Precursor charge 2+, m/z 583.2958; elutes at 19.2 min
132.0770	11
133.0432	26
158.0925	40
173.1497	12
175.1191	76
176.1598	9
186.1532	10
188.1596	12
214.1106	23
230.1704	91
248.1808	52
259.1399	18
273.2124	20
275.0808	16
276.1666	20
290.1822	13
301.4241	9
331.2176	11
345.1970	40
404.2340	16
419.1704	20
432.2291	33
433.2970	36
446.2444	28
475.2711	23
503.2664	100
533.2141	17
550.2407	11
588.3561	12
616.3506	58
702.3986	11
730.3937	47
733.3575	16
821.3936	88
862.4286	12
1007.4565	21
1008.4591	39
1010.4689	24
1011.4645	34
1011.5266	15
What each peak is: 503.2664 [b3]; 230.1704 [cleaved tag]; 821.3936 [y7]; 175.1191 [y1]; 616.3506 [b4]; 730.3937 [b5]; 158.0925 [y1-NH3]; 345.1970 [b1]; 432.2291 [b2]; 133.0432 [C(cam) immonium]; 475.2711 [a3]; 419.1704 [y3-NH3]; 276.1666 [y2]; 259.1399 [y2-NH3]; 533.2141 [y4-NH3]; 404.2340 [a2]; 275.0808 [int NC[Carbamidomethyl]]; 588.3561 [a4]; 702.3986 [a5]; 550.2407 [y4]
Proposed sequence: [TMT6plex]-DSALNC[Carbamidomethyl]TR 99%
PTMs: a TMT 6/10/11-plex tag on the N-terminus and carbamidomethylation on C6; Elemental formula: C43[13C]4H81N14[15N]O17S; Calculated monoisotopic mass: 1164.5760 Da; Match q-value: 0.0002; Source protein: Zinc finger CCHC-type and RNA-binding motif-containing protein 1 (Zcrb1, Q9CZ96); Position in protein: 62-69; Order not shown by the fragments: none

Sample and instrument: The analysed material came from Mus musculus. The sample: run type: fraction series; material: hippocampus; time: 12 months of age; extract: RIPA-insoluble fraction (8 M urea, 2% SDS); tmt mix: wild type and N40K transgenic; fraction: 25. The proteins had been digested by trypsin. Instrument = Q Exactive HF; fragmentation = HCD.